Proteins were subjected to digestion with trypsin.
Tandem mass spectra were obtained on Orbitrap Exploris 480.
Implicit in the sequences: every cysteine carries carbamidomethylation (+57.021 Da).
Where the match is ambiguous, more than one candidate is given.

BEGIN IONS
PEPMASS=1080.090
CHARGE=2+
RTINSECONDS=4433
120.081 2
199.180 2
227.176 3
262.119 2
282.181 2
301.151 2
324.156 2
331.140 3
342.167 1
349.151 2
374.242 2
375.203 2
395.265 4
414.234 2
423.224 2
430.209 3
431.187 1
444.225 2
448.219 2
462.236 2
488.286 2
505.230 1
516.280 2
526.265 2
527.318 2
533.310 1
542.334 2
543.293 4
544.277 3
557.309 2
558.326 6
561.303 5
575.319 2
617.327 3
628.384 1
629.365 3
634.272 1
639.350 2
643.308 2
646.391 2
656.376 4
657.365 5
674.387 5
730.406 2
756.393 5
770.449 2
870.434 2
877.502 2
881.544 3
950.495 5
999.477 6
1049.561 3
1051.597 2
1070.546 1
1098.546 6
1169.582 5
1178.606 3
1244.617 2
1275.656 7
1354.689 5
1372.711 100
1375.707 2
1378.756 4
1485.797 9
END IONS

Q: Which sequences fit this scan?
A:
- LIFNSVIPPEVGYINEVAGK (confidence 99%)

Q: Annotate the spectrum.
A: y13 at 1372.711, y14 at 1485.797, y12 at 1275.656, y9 at 950.495, b6-NH3 at 657.365, b6 at 674.387, y13-H2O at 1354.689, b6-H2O at 656.376, b2 at 227.176, y10 at 1049.561, y6 at 617.327, int FNS-H2O at 331.140, y11 at 1178.606, b5 at 575.319, int PPEVGY at 643.308, int FN at 262.119, y7 at 730.406, a6 at 646.391, int PPEV at 423.224, F immonium at 120.081, b3 at 374.242, int NSVI at 414.234, b5-H2O at 557.309, int NSV at 301.151, b7-NH3 at 770.449, int FNSV at 448.219, int FNS at 349.151, int PPE at 324.156, a2 at 199.180, b4 at 488.286, int IFNS at 462.236, y10-H2O(2+) at 516.280, int IFN at 375.203

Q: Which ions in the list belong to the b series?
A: b2, b3, b4, b5 and b6.

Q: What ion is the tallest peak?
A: The m/z 1372.711 peak is y13, meaning the last 13 residues (PPEVGYINEVAGK), charge 1+.

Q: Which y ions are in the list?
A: y6, y7, y9, y10, y11, y12, y13 and y14.

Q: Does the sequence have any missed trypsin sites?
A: No.